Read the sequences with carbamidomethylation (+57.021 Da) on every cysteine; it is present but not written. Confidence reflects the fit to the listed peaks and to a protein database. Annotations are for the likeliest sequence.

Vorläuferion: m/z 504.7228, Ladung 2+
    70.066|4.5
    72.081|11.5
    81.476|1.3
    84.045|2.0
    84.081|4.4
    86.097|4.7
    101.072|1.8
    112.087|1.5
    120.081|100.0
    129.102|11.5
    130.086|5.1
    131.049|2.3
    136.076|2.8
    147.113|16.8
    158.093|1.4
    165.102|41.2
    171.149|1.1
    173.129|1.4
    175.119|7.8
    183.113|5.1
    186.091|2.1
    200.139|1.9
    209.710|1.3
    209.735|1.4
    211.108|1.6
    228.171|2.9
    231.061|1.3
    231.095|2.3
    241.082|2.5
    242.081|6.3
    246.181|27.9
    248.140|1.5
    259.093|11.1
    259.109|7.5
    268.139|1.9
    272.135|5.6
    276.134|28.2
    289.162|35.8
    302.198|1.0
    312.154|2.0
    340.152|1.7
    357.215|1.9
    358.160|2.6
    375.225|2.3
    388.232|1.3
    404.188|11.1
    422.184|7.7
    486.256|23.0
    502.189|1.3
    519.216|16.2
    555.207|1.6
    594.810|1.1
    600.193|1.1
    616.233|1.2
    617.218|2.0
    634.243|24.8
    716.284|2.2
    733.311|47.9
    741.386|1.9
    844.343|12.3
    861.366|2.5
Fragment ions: 175.119 [y1+ +R] | 289.162 [y2+ +N] | 404.188 [y3+ +D] | 519.216 [y4+ +D] | 634.243 [y5+ +D] | 733.311 [y6+ +V] | 861.366 [y7+ +Q] | 276.134 [b2+ +FQ] | 158.093 [y1-NH3+] | 272.135 [y2-NH3+] | 502.189 [y4-NH3+] | 616.233 [y5-H2O+] | 617.218 [y5-NH3+] | 716.284 [y6-NH3+] | 844.343 [y7-NH3+] | 422.184 [y7-H2O++] | 259.109 [b2-NH3+] | 248.140 [a2+] | 231.061 [int(DD)] | 72.081 [imm V] | 84.045 [imm Q-NH3] | 101.072 [imm Q] | 112.087 [imm R-NH3] | 120.081 [imm F]
ID: FQVDDDNR
Probability correct: 99%
Modifications: none
Theoretical neutral mass: 1007.4308 Da
Mass error: +0.2 ppm
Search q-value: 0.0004
Residues the ladder does not order: none

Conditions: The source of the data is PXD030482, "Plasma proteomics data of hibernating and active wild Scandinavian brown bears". Sample source (organism): Ursus arctos arctos. Sample details: material: blood plasma (EDTA); extract: 50K MWCO filter permeate. The sample was digested using trypsin. Spectra were recorded on Q Exactive HF using HCD fragmentation.